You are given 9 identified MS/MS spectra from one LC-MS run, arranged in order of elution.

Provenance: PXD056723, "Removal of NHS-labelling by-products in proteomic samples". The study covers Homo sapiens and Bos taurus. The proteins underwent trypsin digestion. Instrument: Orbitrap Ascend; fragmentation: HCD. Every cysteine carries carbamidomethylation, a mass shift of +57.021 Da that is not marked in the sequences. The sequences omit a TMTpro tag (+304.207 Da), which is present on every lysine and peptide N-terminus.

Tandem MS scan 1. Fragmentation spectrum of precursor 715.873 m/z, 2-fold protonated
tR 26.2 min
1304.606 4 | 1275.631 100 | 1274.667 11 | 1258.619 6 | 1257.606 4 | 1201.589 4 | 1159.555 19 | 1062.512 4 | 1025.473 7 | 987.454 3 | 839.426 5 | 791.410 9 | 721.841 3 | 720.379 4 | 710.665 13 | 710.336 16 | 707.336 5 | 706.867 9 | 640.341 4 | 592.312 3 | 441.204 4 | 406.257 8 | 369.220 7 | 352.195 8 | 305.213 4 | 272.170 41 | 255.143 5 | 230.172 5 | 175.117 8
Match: TGEQAPSSPPR - 99%
Ion assignments: y1+ at 175.117 | y2-NH3+ at 255.143 | y2+ at 272.170 | whole tag at 305.213 | y3-NH3+ at 352.195 | y3+ at 369.220 | b1+ at 406.257 | b3+ at 592.312 | y6+ at 640.341 | prec-H2O++ at 706.867 | b4+ at 720.379 | b5+ at 791.410 | y8+ at 839.426 | b8+ at 1062.512

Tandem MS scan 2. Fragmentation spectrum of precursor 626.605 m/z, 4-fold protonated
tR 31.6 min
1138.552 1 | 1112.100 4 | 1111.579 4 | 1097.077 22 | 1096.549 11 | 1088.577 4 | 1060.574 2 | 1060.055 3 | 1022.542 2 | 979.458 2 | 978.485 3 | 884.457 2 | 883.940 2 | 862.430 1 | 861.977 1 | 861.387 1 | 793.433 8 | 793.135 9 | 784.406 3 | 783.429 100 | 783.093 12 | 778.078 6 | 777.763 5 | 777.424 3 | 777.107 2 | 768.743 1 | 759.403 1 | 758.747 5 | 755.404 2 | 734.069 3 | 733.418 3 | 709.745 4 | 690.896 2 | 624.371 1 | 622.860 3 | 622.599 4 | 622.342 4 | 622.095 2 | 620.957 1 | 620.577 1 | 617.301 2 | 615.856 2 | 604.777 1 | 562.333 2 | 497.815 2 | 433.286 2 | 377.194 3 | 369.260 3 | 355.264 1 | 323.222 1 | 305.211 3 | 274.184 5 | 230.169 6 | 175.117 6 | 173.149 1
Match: KQEESVQKQEAMR - 90%
Ion assignments: y1+ at 175.117 | whole tag at 305.211 | b1++ at 369.260 | y3+ at 377.194 | b2++ at 433.286 | b3++ at 497.815 | b4++ at 562.333 | prec-H2O++++ at 622.095 | prec-NH3++++ at 622.342 | prec-NH3++++ 13C at 622.599 | y9++ at 690.896 | b10+++ at 709.745 | b11+++ at 733.418 | y10++ at 755.404 | b12+++ at 777.107 | y12++ at 883.940

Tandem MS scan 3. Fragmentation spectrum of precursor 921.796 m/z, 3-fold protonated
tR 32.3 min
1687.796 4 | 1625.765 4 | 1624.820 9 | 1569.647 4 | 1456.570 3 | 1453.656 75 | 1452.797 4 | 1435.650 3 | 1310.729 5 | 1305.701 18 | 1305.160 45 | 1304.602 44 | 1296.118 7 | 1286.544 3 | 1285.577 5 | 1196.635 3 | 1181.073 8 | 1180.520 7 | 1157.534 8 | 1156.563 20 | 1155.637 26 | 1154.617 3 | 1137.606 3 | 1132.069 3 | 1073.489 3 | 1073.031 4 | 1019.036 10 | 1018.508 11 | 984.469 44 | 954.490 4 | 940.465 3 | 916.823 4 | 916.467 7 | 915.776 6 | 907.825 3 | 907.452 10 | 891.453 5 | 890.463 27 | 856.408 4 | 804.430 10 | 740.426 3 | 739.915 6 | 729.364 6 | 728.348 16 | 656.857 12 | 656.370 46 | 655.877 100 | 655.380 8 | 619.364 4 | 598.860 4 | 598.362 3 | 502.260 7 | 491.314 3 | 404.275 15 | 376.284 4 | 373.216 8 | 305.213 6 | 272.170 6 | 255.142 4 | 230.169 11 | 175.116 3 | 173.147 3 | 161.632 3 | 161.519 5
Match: VSQGSKDPAEGDGAQPEETPR - 99%
Ion assignments: y1+ at 175.116 | y2-NH3+ at 255.142 | y2+ at 272.170 | whole tag at 305.213 | y3+ at 373.216 | a1+ at 376.284 | b1+ at 404.275 | b2+ at 491.314 | y4+ at 502.260 | b6++ at 598.362 | b6++ 13C at 598.860 | b3+ at 619.364 | b7++ at 655.877 | y6+ at 728.348 | b9++ at 739.915 | b10++ at 804.430 | y7+ at 856.408 | b12++ at 890.463 | prec-H2O+++ at 915.776 | b14++ at 954.490 | y9+ at 984.469 | b15++ at 1018.508 | y18++ at 1073.031 | y12+ at 1285.577 | b7+ at 1310.729 | y14-H2O+ at 1435.650 | y14+ at 1453.656

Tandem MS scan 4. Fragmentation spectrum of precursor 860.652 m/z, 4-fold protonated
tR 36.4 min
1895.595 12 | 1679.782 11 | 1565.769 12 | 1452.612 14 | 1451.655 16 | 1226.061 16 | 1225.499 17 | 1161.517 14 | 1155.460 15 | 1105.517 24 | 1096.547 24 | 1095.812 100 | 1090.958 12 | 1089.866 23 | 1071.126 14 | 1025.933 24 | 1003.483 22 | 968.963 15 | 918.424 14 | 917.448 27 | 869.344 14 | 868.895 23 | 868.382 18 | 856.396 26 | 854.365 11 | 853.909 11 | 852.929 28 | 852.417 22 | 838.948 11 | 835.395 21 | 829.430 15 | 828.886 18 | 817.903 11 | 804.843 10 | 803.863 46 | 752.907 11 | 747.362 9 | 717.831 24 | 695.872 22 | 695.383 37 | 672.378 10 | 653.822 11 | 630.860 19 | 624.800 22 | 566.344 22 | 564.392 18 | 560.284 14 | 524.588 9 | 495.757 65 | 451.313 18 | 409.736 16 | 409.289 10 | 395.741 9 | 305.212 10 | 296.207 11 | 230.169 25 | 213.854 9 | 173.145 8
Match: VREEGDEEGEGDEAEDEEQRGPELK - 98%
Ion assignments: whole tag at 305.212 | b4++ at 409.736 | y1+ at 451.313 | b6++ at 495.757 | b7++ at 560.284 | y7++ at 566.344 | b8++ at 624.800 | y8++ at 630.860 | y9++ at 695.383 | b10++ at 717.831 | y10++ at 752.907 | b12++ at 803.863 | y12++ at 852.929 | prec-NH3++++ at 856.396 | b13++ at 868.382 | y13++ at 917.448 | y15++ at 1003.483 | b16++ at 1025.933

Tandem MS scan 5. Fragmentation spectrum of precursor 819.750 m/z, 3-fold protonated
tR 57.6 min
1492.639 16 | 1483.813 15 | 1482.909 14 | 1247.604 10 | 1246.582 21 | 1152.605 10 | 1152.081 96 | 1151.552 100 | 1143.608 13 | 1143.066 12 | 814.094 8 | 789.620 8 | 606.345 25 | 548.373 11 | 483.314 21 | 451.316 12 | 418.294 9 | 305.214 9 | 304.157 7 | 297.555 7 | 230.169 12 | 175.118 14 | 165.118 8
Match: IKDMDLWEQQEEER - 90%
Ion assignments: y1+ at 175.118 | y2+ at 304.157 | whole tag at 305.214 | b1+ at 418.294 | b3++ at 483.314 | b5++ at 606.345 | y9+ at 1246.582 | y11+ at 1492.639

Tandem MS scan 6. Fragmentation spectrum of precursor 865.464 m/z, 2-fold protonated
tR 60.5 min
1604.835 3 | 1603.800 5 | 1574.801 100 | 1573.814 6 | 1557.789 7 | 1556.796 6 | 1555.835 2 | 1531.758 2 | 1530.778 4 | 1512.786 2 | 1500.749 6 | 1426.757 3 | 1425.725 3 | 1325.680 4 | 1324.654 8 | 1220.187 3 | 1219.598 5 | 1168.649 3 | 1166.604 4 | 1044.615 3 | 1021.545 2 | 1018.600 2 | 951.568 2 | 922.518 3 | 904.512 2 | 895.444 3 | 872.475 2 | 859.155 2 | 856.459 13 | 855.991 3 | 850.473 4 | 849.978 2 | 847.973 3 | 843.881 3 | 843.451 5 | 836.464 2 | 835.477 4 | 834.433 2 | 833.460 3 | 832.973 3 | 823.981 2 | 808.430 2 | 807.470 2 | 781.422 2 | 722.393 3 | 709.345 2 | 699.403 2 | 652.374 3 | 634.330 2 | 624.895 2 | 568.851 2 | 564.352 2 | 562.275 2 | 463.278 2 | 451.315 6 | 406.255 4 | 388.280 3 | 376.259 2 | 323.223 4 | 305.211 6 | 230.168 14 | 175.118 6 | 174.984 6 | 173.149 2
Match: TGTGTLSVFGMQAR - 90%
Ion assignments: y1+ at 175.118 | whole tag at 305.211 | b1+ at 406.255 | b2+ at 463.278 | y5+ at 562.275 | y12++ at 634.330 | y6+ at 709.345 | b5+ at 722.393 | b6+ at 835.477 | prec-H2O++ at 856.459 | y8+ at 895.444 | b7-H2O+ at 904.512 | b7+ at 922.518 | y11+ at 1166.604 | b9+ at 1168.649 | y13+ at 1324.654 | b13+ at 1555.835

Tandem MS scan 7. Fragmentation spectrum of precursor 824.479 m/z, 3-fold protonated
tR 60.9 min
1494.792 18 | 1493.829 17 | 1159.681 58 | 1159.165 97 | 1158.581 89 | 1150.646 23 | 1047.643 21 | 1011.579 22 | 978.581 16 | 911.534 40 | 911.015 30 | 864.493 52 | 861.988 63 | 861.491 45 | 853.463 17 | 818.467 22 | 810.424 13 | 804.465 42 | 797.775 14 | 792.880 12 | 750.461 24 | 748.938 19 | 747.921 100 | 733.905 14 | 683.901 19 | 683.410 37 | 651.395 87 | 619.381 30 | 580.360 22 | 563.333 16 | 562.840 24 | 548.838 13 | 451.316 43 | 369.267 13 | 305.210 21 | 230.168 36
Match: KGGSWIQEINVAEK - 99%
Ion assignments: whole tag at 305.210 | b1++ at 369.267 | y1+ at 451.316 | b5++ at 562.840 | y2-NH3+ at 563.333 | y2+ at 580.360 | b6++ at 619.381 | y3+ at 651.395 | b7++ at 683.410 | b8++ at 747.921 | y4+ at 750.461 | b9++ at 804.465 | prec-H2O+++ at 818.467 | b10++ at 861.491 | b10++ 13C at 861.988 | y5+ at 864.493 | b11++ at 911.015

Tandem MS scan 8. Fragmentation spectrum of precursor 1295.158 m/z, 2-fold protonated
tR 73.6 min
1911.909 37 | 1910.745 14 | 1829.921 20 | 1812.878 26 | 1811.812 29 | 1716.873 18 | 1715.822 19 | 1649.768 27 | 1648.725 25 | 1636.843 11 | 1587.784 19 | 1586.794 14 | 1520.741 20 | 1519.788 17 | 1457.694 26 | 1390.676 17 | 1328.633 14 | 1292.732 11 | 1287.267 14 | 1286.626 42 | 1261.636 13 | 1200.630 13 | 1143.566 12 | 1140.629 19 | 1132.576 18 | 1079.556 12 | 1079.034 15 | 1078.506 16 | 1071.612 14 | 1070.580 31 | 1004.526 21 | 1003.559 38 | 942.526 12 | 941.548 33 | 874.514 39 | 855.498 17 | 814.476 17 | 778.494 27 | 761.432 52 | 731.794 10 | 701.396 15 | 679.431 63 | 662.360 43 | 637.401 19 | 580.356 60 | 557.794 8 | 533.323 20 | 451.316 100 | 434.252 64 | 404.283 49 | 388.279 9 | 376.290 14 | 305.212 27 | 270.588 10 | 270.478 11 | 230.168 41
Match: VEEVLEEEEEEYVVEK - 99%
Ion assignments: whole tag at 305.212 | a1+ at 376.290 | b1+ at 404.283 | y1+ at 451.316 | b2+ at 533.323 | y2+ at 580.356 | b3+ at 662.360 | y3+ at 679.431 | b4+ at 761.432 | y4+ at 778.494 | b5+ at 874.514 | y5+ at 941.548 | b6+ at 1003.559 | y6+ at 1070.580 | b7+ at 1132.576 | b8+ at 1261.636 | prec-NH3++ at 1286.626 | b9+ at 1390.676 | y9+ at 1457.694 | y10+ at 1586.794 | y10+ 13C at 1587.784 | y11+ at 1715.822 | b12+ at 1811.812

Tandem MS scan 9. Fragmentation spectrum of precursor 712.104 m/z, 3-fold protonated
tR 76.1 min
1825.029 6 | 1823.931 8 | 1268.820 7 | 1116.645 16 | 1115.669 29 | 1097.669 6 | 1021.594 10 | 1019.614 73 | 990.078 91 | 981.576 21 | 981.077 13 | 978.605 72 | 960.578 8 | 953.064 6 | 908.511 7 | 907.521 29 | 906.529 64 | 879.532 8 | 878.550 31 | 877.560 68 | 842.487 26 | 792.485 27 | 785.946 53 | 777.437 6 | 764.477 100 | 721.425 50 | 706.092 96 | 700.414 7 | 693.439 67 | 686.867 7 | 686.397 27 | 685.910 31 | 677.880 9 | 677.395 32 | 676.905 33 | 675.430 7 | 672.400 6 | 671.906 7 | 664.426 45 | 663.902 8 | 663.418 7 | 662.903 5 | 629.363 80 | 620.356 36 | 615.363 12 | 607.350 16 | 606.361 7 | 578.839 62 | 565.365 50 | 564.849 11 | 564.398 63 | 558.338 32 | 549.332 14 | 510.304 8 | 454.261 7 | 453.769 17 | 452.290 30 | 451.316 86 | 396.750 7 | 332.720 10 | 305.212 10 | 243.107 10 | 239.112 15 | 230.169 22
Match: FLVQNIHTLAELK - 90%
Ion assignments: int. HT at 239.112 | int. QN at 243.107 | whole tag at 305.212 | y1+ at 451.316 | y7-H2O++ at 549.332 | y7++ at 558.338 | y2+ at 564.398 | b2+ at 565.365 | b7++ at 578.839 | y8-NH3++ at 606.361 | b8-H2O++ at 620.356 | b8++ at 629.363 | y9-H2O++ at 662.903 | b3+ at 664.426 | y9++ at 671.906 | y3-H2O+ at 675.430 | b9-H2O++ at 676.905 | b9-NH3++ at 677.395 | b9++ at 685.910 | y3+ at 693.439 | prec-H2O+++ at 706.092 | b10++ at 721.425 | y4+ at 764.477 | b11-NH3++ at 777.437 | b11++ at 785.946 | b4+ at 792.485 | b12++ at 842.487 | y5+ at 877.560 | b5+ at 906.529 | y6+ at 978.605 | b6+ at 1019.614 | y7-H2O+ at 1097.669 | y7+ at 1115.669